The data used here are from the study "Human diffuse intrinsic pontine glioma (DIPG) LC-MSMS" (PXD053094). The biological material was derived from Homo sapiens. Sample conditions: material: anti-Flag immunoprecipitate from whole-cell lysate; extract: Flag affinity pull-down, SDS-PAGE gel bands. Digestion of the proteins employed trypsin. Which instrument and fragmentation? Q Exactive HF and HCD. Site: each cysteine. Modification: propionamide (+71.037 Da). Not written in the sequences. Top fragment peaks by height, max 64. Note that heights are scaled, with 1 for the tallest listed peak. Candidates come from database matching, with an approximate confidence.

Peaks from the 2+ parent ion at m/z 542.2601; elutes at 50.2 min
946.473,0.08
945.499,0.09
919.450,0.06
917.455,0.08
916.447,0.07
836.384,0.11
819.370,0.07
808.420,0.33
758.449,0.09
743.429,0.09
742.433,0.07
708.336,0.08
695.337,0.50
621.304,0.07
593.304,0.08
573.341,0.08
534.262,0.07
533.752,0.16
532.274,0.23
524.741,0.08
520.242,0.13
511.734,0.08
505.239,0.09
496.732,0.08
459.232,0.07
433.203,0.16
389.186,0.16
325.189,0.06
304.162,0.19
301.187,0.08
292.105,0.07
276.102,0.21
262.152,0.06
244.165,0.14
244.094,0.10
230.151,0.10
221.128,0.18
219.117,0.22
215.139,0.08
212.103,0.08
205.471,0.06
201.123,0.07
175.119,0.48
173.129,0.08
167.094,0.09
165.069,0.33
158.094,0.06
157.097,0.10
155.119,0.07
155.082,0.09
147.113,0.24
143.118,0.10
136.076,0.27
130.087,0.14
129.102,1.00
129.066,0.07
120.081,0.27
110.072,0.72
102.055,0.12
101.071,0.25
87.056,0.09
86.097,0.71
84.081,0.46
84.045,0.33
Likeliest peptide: M(ox)QLYVEER - 99%
Molecular formula: C46H74N12O16S | Theoretical neutral mass: 1082.5066 Da | Precursor mass error: -0.9 ppm | From protein: Mitotic spindle assembly checkpoint protein MAD2B (MAD2L2, Q9UI95) | Position in protein: 199-206 | Protein's organism: Homo sapiens | Order not shown by the fragments: M1-Q2
Fragment ions: imm. L/I at 86.097; y5+ at 695.337; y1+ at 175.119; imm. E-H2O at 84.045; y6+ at 808.420; imm. Y at 136.076; imm. Q at 101.071; y4+ at 532.274; b2+ at 276.102; y2+ at 304.162; b3+ at 389.186; y3+ at 433.203; precursor-NH3++ at 533.752; imm. E at 102.055; b2-CH4SO+ at 212.103; y1-NH3+ at 158.094; y7-NH3+ at 919.450; b3-CH4SO+ at 325.189